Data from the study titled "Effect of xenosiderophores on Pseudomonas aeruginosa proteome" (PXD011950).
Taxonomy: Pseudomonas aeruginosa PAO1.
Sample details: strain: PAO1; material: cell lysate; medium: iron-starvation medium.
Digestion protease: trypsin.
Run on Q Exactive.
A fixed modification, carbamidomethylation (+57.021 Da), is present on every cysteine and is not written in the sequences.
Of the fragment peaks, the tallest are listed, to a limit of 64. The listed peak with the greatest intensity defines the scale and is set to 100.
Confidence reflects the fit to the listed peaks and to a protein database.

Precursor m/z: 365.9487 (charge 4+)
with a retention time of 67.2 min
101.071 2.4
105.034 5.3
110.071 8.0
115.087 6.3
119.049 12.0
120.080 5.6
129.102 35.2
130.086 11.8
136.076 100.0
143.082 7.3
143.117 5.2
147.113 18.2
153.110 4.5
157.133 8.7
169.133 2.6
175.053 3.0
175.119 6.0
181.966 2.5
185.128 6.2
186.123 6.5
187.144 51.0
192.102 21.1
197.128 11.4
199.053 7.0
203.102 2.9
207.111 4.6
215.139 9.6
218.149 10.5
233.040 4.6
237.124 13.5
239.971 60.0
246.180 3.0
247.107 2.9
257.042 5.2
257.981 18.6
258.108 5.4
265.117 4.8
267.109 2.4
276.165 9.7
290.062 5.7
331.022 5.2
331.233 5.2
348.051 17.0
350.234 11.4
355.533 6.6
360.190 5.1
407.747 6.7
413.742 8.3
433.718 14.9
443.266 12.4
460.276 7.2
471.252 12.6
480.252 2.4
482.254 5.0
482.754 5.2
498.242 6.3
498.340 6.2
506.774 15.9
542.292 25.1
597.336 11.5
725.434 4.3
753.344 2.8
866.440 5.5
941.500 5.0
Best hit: YTLAADTKHEIAK (0.99)
Elemental formula: C65H105N17O21
Calculated monoisotopic mass: 1459.7671 Da
Error: -1.0 ppm
Intensity explained: 45%
Bonds covered: 11 of 12
Stretches of unproven order: Y1-T2
Assigned peaks:
| m/z | ion |
|---|---|
| 110.07 | imm. H |
| 129.10 | y1-H2O |
| 130.09 | y1-NH3 |
| 136.08 | imm. Y |
| 147.11 | y1 |
| 218.15 | y2 |
| 237.12 | a2 |
| 247.11 | b2-H2O |
| 258.11 | internal AAD |
| 265.12 | b2 |
| 276.17 | y7 3+ |
| 331.23 | y3 |
| 360.19 | b3-H2O |
| 413.74 | y7 2+ |
| 460.28 | y4 |
| 471.25 | y8 2+ |
| 506.77 | y9 2+ |
| 542.29 | y10 2+ |
| 597.34 | y5 |
| 725.43 | y6 |
| 941.50 | y8 |